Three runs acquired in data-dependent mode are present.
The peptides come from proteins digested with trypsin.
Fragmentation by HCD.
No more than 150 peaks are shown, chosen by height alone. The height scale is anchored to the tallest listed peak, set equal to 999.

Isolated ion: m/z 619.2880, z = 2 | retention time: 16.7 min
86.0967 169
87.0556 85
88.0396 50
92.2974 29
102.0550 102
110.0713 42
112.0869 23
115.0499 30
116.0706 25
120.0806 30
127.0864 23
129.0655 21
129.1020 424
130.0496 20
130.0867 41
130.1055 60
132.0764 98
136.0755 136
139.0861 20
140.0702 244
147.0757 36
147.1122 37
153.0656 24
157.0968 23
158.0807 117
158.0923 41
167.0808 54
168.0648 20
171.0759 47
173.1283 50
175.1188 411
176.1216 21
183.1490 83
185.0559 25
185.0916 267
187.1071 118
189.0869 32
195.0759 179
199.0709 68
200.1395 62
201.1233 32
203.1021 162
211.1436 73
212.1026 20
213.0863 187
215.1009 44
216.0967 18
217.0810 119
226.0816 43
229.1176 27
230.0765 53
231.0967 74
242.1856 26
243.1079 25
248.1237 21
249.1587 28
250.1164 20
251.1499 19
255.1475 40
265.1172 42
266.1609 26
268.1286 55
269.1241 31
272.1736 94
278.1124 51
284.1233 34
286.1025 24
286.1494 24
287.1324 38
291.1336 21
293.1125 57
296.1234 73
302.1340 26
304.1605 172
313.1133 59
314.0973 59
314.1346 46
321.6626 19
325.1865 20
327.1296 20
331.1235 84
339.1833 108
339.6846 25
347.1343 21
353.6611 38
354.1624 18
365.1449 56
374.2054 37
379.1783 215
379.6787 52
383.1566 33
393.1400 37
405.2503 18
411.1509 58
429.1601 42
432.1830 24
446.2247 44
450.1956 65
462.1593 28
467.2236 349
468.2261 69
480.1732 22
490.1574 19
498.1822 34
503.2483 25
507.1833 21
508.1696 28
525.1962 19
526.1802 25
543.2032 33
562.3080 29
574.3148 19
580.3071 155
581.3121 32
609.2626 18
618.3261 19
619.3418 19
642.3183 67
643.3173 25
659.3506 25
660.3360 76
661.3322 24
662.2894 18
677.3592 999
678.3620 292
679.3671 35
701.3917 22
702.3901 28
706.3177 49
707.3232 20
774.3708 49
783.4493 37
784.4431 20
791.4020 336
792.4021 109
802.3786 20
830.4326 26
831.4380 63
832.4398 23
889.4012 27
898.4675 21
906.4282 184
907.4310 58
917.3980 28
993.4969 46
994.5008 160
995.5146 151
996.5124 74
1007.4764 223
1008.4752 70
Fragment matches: 175.12 (y1) | 304.16 (y2) | 467.22 (y3) | 580.31 (y4) | 677.36 (y5) | 339.18 (y5^2+) | 791.40 (y6) | 906.43 (y7) | 1007.48 (y8) | 231.10 (b2) | 158.09 (y1-NH3) | 286.15 (y2-H2O) | 287.13 (y2-NH3) | 450.20 (y3-NH3) | 659.35 (y5-H2O) | 660.34 (y5-NH3) | 774.37 (y6-NH3) | 889.40 (y7-NH3) | 213.09 (b2-H2O) | 314.13 (b3-H2O) | 429.16 (b4-H2O) | 543.20 (b5-H2O) | 102.06 (a1) | 203.10 (a2) | 183.15 (PL-CO internal) | 189.09 (TD-CO internal) | 199.07 (TD-H2O internal) | 211.14 (PL internal) | 212.10 (NP internal) | 217.08 (TD internal) | 230.08 (DN internal) | 265.12 (YE-CO internal) | 293.11 (YE internal) | 313.11 (TDN-H2O internal) | 325.19 (NPL internal) | 327.13 (DNP internal) | 331.12 (TDN internal) | 374.21 (PLY internal) | 503.25 (PLYE internal) | 86.10 (imm L/I) | 87.06 (imm N) | 88.04 (imm D) | 112.09 (imm R-NH3) | 136.08 (imm Y) | 176.12 (y1 13C) | 339.68 (y5^2+ 13C) | 468.23 (y3 13C) | 581.31 (y4 13C) | 678.36 (y5 13C) | 679.37 (y5 13C2) | 792.40 (y6 13C) | 907.43 (y7 13C) | 1008.48 (y8 13C)
Sequence: ETTDNPLYER
P(correct): 99%
Modified residues: none; Formula: C52H80N14O21; Theoretical neutral mass: 1236.5622 Da; Matched intensity: 55%; Bond coverage: 8 of 9; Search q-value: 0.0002; Order not shown by the fragments: E1-T2